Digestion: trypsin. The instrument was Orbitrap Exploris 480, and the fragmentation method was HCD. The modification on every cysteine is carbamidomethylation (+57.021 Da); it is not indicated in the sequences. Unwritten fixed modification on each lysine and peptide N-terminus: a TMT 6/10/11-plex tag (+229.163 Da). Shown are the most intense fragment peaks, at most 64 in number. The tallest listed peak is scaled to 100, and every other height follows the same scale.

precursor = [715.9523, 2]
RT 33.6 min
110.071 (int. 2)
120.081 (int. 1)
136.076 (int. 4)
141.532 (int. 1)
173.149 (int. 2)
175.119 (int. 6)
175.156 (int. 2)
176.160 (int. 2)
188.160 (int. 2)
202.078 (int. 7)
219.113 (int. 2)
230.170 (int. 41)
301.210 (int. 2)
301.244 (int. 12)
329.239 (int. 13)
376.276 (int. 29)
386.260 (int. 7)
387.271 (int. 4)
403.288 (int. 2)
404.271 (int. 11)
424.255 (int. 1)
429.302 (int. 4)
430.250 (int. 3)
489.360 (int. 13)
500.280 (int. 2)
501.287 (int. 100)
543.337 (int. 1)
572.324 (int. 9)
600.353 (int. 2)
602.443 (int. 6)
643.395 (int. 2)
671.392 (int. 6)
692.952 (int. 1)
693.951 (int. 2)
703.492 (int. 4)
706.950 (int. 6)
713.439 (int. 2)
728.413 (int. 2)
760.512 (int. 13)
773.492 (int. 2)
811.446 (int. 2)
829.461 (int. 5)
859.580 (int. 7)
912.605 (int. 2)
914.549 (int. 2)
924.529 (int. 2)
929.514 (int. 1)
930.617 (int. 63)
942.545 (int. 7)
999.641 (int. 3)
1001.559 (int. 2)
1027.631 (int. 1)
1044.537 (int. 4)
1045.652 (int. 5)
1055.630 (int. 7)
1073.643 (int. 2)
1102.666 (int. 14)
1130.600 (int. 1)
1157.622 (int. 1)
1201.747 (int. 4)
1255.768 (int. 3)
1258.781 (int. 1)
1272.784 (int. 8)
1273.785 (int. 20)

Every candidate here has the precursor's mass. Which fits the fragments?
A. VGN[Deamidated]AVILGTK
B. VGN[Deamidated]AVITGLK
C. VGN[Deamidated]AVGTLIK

VGN[Deamidated]AVGTLIK, listed as C. Count the b and y ions that match: 12 for A, 14 for B and 18 for C.

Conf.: 99%
Ion assignments: 230.170 = cleaved tag; 301.244 = a1; 329.239 = b1; 376.276 = y1; 386.260 = b2; 489.360 = y2; 501.287 = b3; 572.324 = b4; 602.443 = y3; 643.395 = a5; 671.392 = b5; 703.492 = y4; 706.950 = prec-H2O++; 728.413 = b6; 760.512 = y5; 811.446 = b7-H2O; 829.461 = b7; 859.580 = y6; 912.605 = y7-H2O; 914.549 = a8; 924.529 = b8-H2O; 930.617 = y7; 942.545 = b8; 1027.631 = y8-H2O; 1045.652 = y8; 1055.630 = b9; 1102.666 = y9